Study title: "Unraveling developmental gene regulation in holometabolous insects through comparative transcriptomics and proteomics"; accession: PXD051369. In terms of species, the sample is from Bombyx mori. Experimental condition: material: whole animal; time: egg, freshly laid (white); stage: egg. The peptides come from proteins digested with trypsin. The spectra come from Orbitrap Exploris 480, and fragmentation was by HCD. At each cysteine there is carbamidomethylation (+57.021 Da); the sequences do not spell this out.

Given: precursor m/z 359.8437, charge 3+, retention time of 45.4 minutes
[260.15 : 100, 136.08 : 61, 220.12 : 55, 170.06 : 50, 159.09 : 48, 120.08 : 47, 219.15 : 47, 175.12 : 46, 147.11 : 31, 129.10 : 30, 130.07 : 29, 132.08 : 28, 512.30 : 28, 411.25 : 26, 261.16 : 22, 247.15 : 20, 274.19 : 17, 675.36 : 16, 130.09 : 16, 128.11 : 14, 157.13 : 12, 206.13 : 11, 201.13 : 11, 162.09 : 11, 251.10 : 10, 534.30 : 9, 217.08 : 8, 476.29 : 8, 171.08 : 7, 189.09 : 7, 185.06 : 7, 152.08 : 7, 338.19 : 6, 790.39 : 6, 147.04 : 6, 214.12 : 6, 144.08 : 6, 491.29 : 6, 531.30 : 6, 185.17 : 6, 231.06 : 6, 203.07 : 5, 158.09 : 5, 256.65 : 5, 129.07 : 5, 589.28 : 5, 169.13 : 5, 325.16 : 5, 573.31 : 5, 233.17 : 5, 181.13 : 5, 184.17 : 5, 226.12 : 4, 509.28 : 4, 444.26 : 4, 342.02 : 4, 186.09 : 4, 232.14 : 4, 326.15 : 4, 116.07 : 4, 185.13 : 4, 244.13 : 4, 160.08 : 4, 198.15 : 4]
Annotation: 175.12 y1, 274.19 y2, 411.25 y3, 206.13 y3++, 512.30 y4, 256.65 y4++, 675.36 y5, 338.19 y5++, 790.39 y6, 158.09 y1-NH3, 136.08 imm(Y), 159.09 imm(W)
Assignment: WTDYTHVR (confidence 99%)
Mods: none
Elemental formula: C49H68N14O14
Error: +4.9 ppm
Explained intensity: 28%
Cleavages seen: 6 of 7
Protein match: Double-strand break repair protein (MRE11, Q9GZJ8)
Location: 154-161
Organism: Bombyx mori
Observed mass: 1076.509 Da
Residues whose order the peaks leave open: W1-T2